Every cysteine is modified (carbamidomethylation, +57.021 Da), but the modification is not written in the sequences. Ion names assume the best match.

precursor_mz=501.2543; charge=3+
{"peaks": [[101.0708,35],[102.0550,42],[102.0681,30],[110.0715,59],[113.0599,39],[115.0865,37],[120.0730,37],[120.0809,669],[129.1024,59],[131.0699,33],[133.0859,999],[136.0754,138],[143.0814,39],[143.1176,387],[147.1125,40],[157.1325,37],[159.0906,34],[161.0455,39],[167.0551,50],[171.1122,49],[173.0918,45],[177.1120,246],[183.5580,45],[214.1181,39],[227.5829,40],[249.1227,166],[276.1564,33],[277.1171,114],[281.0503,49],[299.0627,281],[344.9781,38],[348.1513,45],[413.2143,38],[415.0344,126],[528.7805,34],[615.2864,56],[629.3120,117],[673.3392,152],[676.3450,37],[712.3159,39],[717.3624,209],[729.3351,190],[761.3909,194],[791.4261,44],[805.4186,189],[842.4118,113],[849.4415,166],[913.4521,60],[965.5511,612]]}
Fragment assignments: y1 +K at 147.11 | y2 +E at 276.16 | y3 +H at 413.21 | y5 +AM at 615.29 | y6 +N at 729.34 | y7 +L at 842.41 | y8 +A at 913.45 | b2 +GL at 171.11 | y1-H2O at 129.10 | y6-NH3 at 712.32 | a2 at 143.12 | internal AAA at 214.12 | internal FEA at 348.15 | immonium E at 102.06 | immonium H at 110.07 | immonium F at 120.08
Suggested sequence: GLFEAAALNAMHEK [0.99]
PTMs: none
Share of listed intensity explained: 30%
Cleavages seen: 8 of 13

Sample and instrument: The digestion used trypsin. The instrument in this experiment was Q Exactive HF; ions were fragmented by HCD.